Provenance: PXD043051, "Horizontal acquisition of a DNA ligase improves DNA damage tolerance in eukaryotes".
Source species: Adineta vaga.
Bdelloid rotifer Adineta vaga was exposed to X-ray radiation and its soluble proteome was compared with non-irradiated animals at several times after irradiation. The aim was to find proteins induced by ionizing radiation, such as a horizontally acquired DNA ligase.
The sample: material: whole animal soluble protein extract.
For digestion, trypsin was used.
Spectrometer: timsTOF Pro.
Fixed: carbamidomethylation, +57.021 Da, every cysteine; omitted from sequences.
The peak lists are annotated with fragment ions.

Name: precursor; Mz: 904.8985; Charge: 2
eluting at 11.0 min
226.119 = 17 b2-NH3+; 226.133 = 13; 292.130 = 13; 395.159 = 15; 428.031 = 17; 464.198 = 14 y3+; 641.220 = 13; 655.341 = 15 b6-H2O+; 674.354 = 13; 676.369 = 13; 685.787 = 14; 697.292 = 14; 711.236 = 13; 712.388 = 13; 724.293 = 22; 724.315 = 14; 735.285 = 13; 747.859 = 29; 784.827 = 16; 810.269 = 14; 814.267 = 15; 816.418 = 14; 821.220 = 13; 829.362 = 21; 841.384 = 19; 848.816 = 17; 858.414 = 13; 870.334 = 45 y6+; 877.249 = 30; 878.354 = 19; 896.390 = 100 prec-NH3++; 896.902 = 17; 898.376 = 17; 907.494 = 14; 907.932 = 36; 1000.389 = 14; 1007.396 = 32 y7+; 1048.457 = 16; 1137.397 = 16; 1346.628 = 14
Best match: NKSETLEHQYDECR
Assignment confidence: weak
Precursor neutral mass: 1807.782 Da